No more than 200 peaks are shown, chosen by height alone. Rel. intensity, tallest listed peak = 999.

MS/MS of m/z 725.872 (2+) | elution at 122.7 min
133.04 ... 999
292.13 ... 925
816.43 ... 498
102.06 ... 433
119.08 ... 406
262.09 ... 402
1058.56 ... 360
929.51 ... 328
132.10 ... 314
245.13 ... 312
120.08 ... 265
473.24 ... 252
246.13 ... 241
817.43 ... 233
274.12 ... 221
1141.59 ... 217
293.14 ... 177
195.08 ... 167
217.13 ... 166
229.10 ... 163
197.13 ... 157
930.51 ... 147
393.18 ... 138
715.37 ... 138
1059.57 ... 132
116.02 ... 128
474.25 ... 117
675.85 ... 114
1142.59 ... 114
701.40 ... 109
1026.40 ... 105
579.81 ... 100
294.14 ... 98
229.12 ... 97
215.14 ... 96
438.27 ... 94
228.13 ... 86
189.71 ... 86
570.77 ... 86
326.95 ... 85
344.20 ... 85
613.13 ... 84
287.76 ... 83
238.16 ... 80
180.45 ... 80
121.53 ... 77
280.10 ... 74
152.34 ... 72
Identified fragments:
- 133.04: imm(C(cam))
- 292.13: y2
- 816.43: b7
- 102.06: imm(E)
- 1058.56: b9
- 929.51: b8
- 132.10: y1
- 120.08: imm(F)
- 473.24: internal PFLD
- 817.43: b7 iso1
- 274.12: y2-H2O
- 1141.59: b10-H2O
- 293.14: y2 iso1
- 197.13: b2
- 930.51: b8 iso1
- 393.18: y3
- 715.37: internal PFLDIE
- 1059.57: b9 iso1
- 474.25: internal PFLD iso1
- 1142.59: b10-H2O iso1
- 701.40: b6
- 344.20: b3
Top candidate: VPFPFLDIETC[Carbamidomethyl]I [99%]
Modifications: carbamidomethylation on C11
Bond coverage: 8 of 11
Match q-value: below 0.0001
Precursor neutral mass: 1449.729 Da

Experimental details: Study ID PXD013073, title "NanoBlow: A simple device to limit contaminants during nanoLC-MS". The analysed material came from Mus musculus. Recorded for this sample: material: brain tryptic digest; dose: 100 ng peptide injected. The enzyme used for digestion was trypsin. Instrument: Q Exactive, HCD.